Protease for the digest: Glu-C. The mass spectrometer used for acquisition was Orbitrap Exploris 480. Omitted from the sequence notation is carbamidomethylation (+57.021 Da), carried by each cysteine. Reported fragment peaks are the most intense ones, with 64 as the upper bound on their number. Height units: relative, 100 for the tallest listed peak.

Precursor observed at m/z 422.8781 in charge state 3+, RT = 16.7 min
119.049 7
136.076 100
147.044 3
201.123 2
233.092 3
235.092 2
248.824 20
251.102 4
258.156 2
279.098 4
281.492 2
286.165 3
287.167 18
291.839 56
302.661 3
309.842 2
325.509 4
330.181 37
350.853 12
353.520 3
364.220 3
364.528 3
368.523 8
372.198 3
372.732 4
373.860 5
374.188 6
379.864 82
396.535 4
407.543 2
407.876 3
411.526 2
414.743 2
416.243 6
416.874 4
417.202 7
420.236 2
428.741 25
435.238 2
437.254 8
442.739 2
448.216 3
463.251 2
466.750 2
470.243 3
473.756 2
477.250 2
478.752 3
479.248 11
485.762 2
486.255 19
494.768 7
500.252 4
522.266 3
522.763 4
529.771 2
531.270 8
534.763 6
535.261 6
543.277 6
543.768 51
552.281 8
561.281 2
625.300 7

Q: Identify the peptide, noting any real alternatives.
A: YDDLRRGRSE (secure)

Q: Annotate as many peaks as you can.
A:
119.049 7 unassigned
136.076 100 immonium Y
147.044 3 unassigned
201.123 2 unassigned
233.092 3 unassigned
235.092 2 y2
248.824 20 unassigned
251.102 4 a2
258.156 2 unassigned
279.098 4 b2
281.492 2 unassigned
286.165 3 unassigned
287.167 18 unassigned
291.839 56 y7(3+)
302.661 3 y5(2+)
309.842 2 unassigned
325.509 4 unassigned
330.181 37 y8(3+)
350.853 12 unassigned
353.520 3 unassigned
364.220 3 unassigned
364.528 3 unassigned
368.523 8 y9(3+)
372.198 3 y6-17(2+)
372.732 4 unassigned
373.860 5 unassigned
374.188 6 unassigned
379.864 82 unassigned
396.535 4 unassigned
407.543 2 unassigned
407.876 3 unassigned
411.526 2 unassigned
414.743 2 unassigned
416.243 6 unassigned
416.874 4 precursor-18(3+)
417.202 7 precursor-17(3+)
420.236 2 unassigned
428.741 25 y7-17(2+)
435.238 2 unassigned
437.254 8 y7(2+)
442.739 2 unassigned
448.216 3 y4
463.251 2 unassigned
466.750 2 unassigned
470.243 3 unassigned
473.756 2 unassigned
477.250 2 unassigned
478.752 3 unassigned
479.248 11 unassigned
485.762 2 y8-18(2+)
486.255 19 y8-17(2+)
494.768 7 y8(2+)
500.252 4 unassigned
522.266 3 unassigned
522.763 4 unassigned
529.771 2 unassigned
531.270 8 unassigned
534.763 6 unassigned
535.261 6 unassigned
543.277 6 y9-18(2+)
543.768 51 y9-17(2+)
552.281 8 y9(2+)
561.281 2 unassigned
625.300 7 unassigned